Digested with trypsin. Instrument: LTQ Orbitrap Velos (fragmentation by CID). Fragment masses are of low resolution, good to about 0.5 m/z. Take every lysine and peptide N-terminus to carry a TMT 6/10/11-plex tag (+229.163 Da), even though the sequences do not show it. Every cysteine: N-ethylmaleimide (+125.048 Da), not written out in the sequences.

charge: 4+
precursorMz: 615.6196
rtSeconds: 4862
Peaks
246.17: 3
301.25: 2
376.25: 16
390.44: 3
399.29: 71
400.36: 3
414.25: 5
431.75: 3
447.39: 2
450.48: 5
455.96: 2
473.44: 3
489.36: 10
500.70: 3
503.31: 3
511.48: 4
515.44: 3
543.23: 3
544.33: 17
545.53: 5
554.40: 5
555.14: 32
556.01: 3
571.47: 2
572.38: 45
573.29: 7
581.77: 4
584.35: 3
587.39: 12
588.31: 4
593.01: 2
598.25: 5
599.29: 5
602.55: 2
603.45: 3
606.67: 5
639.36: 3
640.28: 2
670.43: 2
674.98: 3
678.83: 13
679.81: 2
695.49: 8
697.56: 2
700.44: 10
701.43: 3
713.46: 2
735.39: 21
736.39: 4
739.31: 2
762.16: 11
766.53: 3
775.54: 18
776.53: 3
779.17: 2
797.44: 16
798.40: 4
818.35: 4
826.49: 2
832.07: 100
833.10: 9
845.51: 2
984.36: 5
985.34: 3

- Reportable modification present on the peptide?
  No reportable modification.

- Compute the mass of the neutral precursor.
  2458.449 Da, calculated as (m/z − 1.00728) × 4.

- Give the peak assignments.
  376.25 -> y1 | 489.36 -> y2 | 603.45 -> y3 | 700.44 -> y4 | 797.44 -> y5 | 399.29 -> y5²⁺ | 762.16 -> y12²⁺ | 674.98 -> b8²⁺ | 775.54 -> b10²⁺ | 832.07 -> b11²⁺ | 701.43 -> y4 M+1 | 798.40 -> y5 M+1

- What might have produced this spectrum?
  SKFDELVASNLPPNLK, probability 99%

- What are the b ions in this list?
  b8, b10 and b11.